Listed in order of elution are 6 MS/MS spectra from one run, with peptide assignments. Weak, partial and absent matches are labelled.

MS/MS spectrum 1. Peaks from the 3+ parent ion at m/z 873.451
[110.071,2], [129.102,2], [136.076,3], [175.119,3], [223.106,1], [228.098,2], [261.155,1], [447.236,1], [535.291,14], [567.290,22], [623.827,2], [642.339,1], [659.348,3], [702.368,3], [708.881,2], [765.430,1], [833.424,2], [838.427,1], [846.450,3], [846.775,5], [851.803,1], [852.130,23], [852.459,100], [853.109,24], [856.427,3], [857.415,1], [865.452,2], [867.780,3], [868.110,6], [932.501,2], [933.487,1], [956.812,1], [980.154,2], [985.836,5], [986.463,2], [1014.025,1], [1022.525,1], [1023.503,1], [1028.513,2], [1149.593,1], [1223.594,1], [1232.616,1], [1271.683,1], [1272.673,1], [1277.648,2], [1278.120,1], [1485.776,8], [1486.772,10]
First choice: RVGGATYQVPLEVDPARSESLAM(+15.99)R (prob. 0.60)
Fragment ions:
| m/z | ion |
|---|---|
| 567.290 | y10++ |
| 535.291 | y10-CH4SO++ |
| 1486.772 | b14+ iso1 |
| 1485.776 | b14+ |
| 868.110 | p-NH3+++ iso1 |
| 867.780 | p-NH3+++ |
| 136.076 | immonium Y |
| 175.119 | y1+ |
| 932.501 | b9+ |
| 833.424 | b8+ |
| 1271.683 | b12+ |

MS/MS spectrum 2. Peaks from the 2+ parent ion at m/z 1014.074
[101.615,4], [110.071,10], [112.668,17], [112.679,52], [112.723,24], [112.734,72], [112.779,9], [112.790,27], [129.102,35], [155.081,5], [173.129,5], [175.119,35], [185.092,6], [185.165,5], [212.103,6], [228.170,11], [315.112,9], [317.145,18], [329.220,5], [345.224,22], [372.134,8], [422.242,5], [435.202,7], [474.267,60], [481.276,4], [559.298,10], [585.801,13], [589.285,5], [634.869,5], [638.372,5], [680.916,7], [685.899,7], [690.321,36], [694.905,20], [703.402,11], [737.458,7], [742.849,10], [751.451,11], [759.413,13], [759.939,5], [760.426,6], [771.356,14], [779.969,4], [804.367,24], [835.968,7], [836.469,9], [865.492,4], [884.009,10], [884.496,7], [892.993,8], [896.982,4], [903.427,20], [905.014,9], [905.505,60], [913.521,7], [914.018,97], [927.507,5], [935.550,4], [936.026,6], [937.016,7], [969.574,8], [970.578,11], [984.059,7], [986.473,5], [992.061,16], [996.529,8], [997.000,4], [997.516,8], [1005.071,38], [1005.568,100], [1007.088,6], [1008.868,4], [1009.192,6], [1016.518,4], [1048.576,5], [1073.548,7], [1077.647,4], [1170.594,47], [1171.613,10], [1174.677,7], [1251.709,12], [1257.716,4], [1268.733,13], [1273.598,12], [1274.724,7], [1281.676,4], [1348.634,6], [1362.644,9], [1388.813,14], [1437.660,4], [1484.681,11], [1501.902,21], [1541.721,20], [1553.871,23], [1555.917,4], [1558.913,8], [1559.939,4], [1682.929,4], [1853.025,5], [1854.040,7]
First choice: SLPPGGLHPLTIVRDEAVR (prob. 0.99)
Elemental formula: C90H151N27O26; Protein: Phenylalanine--tRNA ligase alpha subunit (pheS, B2UP39); Residues: 99-117; Species: Akkermansia muciniphila; Order not shown by the fragments: S1-L2, P4-G6, P9-D15, A17-V18
Fragment ions:
| m/z | ion |
|---|---|
| 1005.568 | p-NH3++ |
| 914.018 | y17++ |
| 474.267 | y4+ |
| 905.505 | y17-NH3++ |
| 1005.071 | p-H2O++ |
| 175.119 | y1+ |
| 1553.871 | b15+ |
| 345.224 | y3+ |
| 1268.733 | y11+ |
| 759.413 | b8+ |
| 1251.709 | y11-NH3+ |
| 703.402 | y12++ |
| 110.071 | immonium H |
| 559.298 | PPGGLH internal |
| 905.014 | y17-H2O++ |
| 1854.040 | b18+ iso1 |
| 212.103 | PGG internal |
| 1853.025 | b18+ |
| 422.242 | PPGGL internal |
| 173.129 | a2+ |
| 634.869 | y11++ |
| 759.939 | y13++ |
| 1682.929 | b16+ |
| 865.492 | y16++ |

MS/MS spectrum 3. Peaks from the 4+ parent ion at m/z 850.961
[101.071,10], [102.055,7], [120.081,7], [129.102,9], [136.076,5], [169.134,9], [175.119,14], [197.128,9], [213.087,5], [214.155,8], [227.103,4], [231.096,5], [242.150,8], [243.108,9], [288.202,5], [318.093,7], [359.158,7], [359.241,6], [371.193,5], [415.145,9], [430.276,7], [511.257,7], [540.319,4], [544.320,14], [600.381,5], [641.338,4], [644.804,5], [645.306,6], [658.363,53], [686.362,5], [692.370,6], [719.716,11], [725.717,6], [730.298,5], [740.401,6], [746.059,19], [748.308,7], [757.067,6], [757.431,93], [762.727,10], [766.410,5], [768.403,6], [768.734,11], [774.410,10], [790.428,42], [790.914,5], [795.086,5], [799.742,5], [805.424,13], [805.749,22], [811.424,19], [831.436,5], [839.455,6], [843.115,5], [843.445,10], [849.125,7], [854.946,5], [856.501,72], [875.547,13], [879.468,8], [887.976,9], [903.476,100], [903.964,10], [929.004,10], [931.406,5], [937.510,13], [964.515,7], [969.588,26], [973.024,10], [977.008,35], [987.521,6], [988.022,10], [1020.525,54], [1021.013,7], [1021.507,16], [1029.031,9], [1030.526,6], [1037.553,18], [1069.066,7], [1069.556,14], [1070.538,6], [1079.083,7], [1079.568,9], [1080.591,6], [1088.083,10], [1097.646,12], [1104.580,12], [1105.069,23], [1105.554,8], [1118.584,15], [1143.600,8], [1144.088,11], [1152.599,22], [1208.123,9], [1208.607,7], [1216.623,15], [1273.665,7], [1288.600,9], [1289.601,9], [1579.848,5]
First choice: QLEVVKQAEQGKHDAIVAETEQLVVNNAALR (prob. 0.99)
Elemental formula: C146H246N44O49; Protein: Uncharacterized protein (Amuc_1229, B2URG9); Residues: 134-164; Species: Akkermansia muciniphila; Order not shown by the fragments: Q1-L2, V4-A15
Fragment ions:
| m/z | ion |
|---|---|
| 757.431 | y7+ |
| 856.501 | y8+ |
| 658.363 | y6+ |
| 969.588 | y9+ |
| 1152.599 | b21++ |
| 811.424 | b22+++ |
| 1037.553 | b19++ |
| 1216.623 | b22++ |
| 175.119 | y1+ |
| 544.320 | y5+ |
| 937.510 | b17++ |
| 805.424 | y15-NH3++ |
| 1097.646 | y10+ |
| 1144.088 | b21-NH3++ |
| 768.734 | b21+++ |
| 1088.083 | b20++ |
| 101.071 | a1+ |
| 929.004 | b17-NH3++ |
| 973.024 | b18++ |
| 887.976 | b16++ |
| 1029.031 | b19-NH3++ |
| 1079.568 | b20-NH3++ |
| 1208.123 | b22-NH3++ |
| 242.150 | b2+ |
| 214.155 | a2+ |
| 1143.600 | b21-H2O++ |
| 879.468 | b16-NH3++ |
| 964.515 | b18-NH3++ |
| 849.125 | b23+++ |
| 102.055 | immonium E |
| 1079.083 | b20-H2O++ |
| 430.276 | y4+ |
| 359.158 | TEQ internal |
| 359.241 | y3+ |
| 725.717 | b20+++ |
| 740.401 | y7-NH3+ |
| 831.436 | b15++ |
| 231.096 | ET internal |
| 288.202 | y2+ |
| 213.087 | ET-H2O internal |
| 371.193 | b3+ |
| 641.338 | y6-NH3+ |
Probably co-isolated: SDDPVSFPEPELSYDPLKFSKR/3 at m/z 851.76, with b3+ 318.093, b4+ 415.145, y7+ 875.547, y13+ 1579.848

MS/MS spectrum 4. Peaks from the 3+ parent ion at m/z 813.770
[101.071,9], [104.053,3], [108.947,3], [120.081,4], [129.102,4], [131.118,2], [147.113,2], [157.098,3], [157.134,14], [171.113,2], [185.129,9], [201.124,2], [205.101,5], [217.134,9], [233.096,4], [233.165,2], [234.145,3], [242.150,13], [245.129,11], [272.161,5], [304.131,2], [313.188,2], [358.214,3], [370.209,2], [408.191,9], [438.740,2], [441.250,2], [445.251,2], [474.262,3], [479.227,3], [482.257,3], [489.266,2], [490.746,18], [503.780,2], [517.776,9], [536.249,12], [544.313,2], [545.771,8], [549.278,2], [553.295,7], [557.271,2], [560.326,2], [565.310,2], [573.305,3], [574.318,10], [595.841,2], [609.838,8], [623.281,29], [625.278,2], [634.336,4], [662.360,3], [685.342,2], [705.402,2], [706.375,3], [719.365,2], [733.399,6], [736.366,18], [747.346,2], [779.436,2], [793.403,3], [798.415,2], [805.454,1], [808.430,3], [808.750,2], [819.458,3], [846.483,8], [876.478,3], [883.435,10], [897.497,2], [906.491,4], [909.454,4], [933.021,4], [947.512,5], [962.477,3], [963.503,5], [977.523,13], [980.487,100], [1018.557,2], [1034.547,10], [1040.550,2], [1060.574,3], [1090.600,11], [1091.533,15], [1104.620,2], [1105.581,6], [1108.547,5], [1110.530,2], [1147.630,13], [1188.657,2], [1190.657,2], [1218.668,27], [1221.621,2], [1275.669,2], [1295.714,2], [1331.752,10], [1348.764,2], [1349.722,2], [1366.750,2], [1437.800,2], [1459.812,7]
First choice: TMATGIAGLSVAADSLSAIKYATVK (prob. 0.90)
Elemental formula: C107H183N27O35S; Protein: Formate acetyltransferase (Amuc_1543, B2ULH7); Residues: 523-547; Species: Akkermansia muciniphila; Order not shown by the fragments: T1-M2, T4-I6, G8-V11, D14-V24
Fragment ions:
| m/z | ion |
|---|---|
| 205.101 | a2+ |
| 129.102 | y1-H2O+ |
| 233.096 | b2+ |
| 933.021 | y19++ |
| 104.053 | immonium M |
| 897.497 | y18++ |
| 201.124 | y4-NH3++ |
| 1437.800 | y14+ |
| 1349.722 | y13-NH3+ |
| 147.113 | y1+ |
| 557.271 | b6-H2O+ |
| 304.131 | b3+ |
| 1366.750 | y13+ |
| 798.415 | b9-H2O+ |
| 1295.714 | y12+ |
| 685.342 | b8-H2O+ |
| 1348.764 | y13-H2O+ |

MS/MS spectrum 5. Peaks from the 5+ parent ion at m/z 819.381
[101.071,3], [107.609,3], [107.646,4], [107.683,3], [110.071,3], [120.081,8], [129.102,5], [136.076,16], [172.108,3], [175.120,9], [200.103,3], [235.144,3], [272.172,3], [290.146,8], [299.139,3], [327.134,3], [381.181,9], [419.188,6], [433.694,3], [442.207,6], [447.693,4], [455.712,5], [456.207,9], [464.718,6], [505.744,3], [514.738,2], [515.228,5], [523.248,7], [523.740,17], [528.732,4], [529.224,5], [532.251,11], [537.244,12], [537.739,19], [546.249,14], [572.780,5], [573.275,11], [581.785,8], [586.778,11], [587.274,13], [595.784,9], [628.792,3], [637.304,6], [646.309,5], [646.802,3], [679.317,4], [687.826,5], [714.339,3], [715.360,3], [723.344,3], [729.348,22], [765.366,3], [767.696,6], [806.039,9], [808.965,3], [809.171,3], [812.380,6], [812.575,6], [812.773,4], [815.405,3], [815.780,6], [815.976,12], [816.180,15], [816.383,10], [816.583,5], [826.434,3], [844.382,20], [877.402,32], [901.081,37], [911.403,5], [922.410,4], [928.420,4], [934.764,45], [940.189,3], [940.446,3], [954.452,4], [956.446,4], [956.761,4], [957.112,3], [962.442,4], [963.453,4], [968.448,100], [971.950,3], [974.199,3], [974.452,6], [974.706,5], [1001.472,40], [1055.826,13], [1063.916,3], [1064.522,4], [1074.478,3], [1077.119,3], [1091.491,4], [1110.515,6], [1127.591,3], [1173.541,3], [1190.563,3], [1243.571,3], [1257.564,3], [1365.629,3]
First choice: QAHKDGQYYVTTAVDDDSRIMSILTNYMDRADEDR (prob. 0.99)
Elemental formula: C171H266N50O63S2; Protein: Prepilin-type N-terminal cleavage/methylation domain-containing protein (Amuc_0745, B2UQ46); Residues: 81-115; Species: Akkermansia muciniphila; Order not shown by the fragments: Q1-A2, H3-G6, S18-R19, I20-D29, R30-D32
Fragment ions:
| m/z | ion |
|---|---|
| 968.448 | y25+++ |
| 934.764 | y24+++ |
| 1001.472 | y26+++ |
| 901.081 | y23+++ |
| 877.402 | y22+++ |
| 729.348 | y18+++ |
| 844.382 | y21+++ |
| 537.739 | b9-NH3++ |
| 136.076 | immonium Y |
| 816.180 | p-NH3^5 iso1 |
| 546.249 | b9++ |
| 1055.826 | y27+++ |
| 587.274 | b10-NH3++ |
| 815.976 | p-NH3^5 |
| 537.244 | b9-H2O++ |
| 586.778 | b10-H2O++ |
| 816.383 | p-NH3^5 iso2 |
| 381.181 | y6++ |
| 806.039 | y20+++ |
| 595.784 | b10++ |
| 175.120 | y1+ |
| 456.207 | b8-NH3++ |
| 290.146 | y2+ |
| 464.718 | b8++ |
| 419.188 | y3+ |
| 637.304 | b6+ |
| 815.780 | p-H2O^5 |
| 767.696 | y19+++ |
| 911.403 | b8-NH3+ |
| 455.712 | b8-H2O++ |
| 816.583 | p-NH3^5 iso3 |
| 646.309 | b11++ |
| 687.826 | b12-H2O++ |
| 963.453 | y16-NH3++ |
| 928.420 | b8+ |
| 1091.491 | b9+ |
| 765.366 | b7+ |
| 723.344 | b13-H2O++ |
| 1173.541 | b10-NH3+ |
| 1074.478 | b9-NH3+ |
| 110.071 | immonium H |
| 200.103 | b2+ |
| 327.134 | YY internal |
| 971.950 | y16++ |
| 299.139 | YY-CO internal |
| 1190.563 | b10+ |
| 1257.564 | y21-NH3++ |
| 101.071 | a1+ |
| 172.108 | a2+ |

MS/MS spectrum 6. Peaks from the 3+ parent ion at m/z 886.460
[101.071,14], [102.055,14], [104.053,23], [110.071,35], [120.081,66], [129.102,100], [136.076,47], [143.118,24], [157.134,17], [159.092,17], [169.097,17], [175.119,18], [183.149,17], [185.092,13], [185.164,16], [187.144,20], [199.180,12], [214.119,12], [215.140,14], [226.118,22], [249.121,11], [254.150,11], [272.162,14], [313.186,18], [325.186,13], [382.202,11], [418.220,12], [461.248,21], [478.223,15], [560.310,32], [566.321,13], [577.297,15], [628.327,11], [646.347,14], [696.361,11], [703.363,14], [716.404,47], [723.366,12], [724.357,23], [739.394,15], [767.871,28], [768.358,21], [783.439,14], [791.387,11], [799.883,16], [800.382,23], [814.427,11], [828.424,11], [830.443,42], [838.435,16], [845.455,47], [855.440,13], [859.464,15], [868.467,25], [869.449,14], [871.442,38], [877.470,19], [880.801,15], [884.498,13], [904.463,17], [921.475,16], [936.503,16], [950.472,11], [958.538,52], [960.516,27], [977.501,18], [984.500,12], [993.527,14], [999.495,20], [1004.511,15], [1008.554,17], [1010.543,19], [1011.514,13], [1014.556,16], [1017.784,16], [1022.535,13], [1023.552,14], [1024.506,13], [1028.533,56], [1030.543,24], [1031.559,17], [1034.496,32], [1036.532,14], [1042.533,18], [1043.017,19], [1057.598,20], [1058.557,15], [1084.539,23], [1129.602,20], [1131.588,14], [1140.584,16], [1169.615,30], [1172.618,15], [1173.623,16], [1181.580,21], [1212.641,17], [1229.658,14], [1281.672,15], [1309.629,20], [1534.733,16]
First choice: LSAIPNISVVEPQGAFYFFVDTSR (prob. 0.90)
Elemental formula: C124H185N29O36; Protein: Aminotransferase (Amuc_1589, B2ULM2); Residues: 308-331; Species: Akkermansia muciniphila; Order not shown by the fragments: L1-A3, I4-E11, P12-Q13, G14-A15, D21-S23
Fragment ions:
| m/z | ion |
|---|---|
| 120.081 | immonium F |
| 136.076 | immonium Y |
| 871.442 | y7+ |
| 1034.496 | y8+ |
| 767.871 | y13++ |
| 724.357 | y6+ |
| 1181.580 | y9+ |
| 1309.629 | y11+ |
| 175.119 | y1+ |
| 1534.733 | y13+ |
| 577.297 | y5+ |
| 478.223 | y4+ |
| 272.162 | b3+ |
| 102.055 | immonium E |
| 101.071 | immonium Q |
| 254.150 | b3-H2O+ |
Probably co-isolated: MNIGVLNSGGDSPGLNAVIEGVVGAASR/3 at m/z 885.46, with y5+ 461.248, y8+ 716.404, y9+ 845.455, y10+ 958.538, y11+ 1057.598

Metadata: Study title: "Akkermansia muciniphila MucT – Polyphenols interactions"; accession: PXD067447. The sample derives from Akkermansia muciniphila ATCC BAA-835. The sample: strain: MucT (ATCC BAA-835); material: cells; medium: basal medium; treatment: vehicle control; time: 21 h. Digestion of the proteins employed trypsin. Measured on Orbitrap Exploris 480 (HCD).